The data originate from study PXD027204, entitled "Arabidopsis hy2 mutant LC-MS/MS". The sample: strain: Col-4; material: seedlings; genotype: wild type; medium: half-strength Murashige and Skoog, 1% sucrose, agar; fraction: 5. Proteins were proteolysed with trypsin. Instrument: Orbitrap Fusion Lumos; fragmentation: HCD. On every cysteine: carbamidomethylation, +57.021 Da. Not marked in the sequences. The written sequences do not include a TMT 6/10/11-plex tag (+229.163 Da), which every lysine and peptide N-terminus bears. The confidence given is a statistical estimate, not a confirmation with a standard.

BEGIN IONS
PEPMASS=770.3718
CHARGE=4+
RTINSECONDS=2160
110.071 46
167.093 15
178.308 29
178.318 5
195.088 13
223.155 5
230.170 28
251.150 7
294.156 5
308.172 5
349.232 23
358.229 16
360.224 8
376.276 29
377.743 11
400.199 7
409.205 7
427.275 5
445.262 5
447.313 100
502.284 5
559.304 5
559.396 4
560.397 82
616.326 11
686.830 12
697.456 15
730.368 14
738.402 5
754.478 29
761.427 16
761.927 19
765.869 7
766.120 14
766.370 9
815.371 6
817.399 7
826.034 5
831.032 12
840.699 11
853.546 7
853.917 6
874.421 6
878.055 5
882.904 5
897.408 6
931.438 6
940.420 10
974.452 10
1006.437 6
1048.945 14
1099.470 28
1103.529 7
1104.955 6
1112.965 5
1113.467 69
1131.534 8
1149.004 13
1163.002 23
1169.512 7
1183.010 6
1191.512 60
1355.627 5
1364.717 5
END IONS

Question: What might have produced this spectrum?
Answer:
1. QSGGGNSGGGGGGGRPCYSCGEVGHLAK - 0.99

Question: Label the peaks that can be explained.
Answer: immonium H = 110.071 | internal-GH-CO = 167.093 | internal-GH = 195.088 | internal-HL-CO = 223.155 | tag ion = 230.170 | internal-HL = 251.150 | internal-VGH = 294.156 | internal-GHL = 308.172 | y4++ = 349.232 | b1 = 358.229 | y1 = 376.276 | y5++ = 377.743 | y6++ = 427.275 | b2 = 445.262 | y2 = 447.313 | b3 = 502.284 | b4 = 559.304 | y3 = 560.397 | b5 = 616.326 | b15++ = 686.830 | y4 = 697.456 | b6 = 730.368 | y5 = 754.478 | precursor-H2O++++ = 765.869 | precursor-NH3++++ = 766.120 | precursor-NH3++++ 13C = 766.370 | b17++ = 815.371 | b7 = 817.399 | y6 = 853.546 | y13++ = 853.917 | b8 = 874.421 | b26+++ = 878.055 | b9 = 931.438 | b19++ = 940.420 | b21++ = 1048.945 | b22-NH3++ = 1104.955 | b22++ = 1113.467 | y21++ = 1131.534 | b23++ = 1163.002 | b24-NH3++ = 1183.010 | b24++ = 1191.512 | b15-NH3 = 1355.627

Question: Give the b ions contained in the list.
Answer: b1, b2, b3, b4, b5, b6, b7, b8, b9, b15, b17, b19, b21, b22, b23, b24 and b26.

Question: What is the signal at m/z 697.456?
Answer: The identity of the m/z 697.456 peak is y4: the last 4 residues (HLAK), charge 1+.

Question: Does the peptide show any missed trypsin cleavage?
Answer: It has none.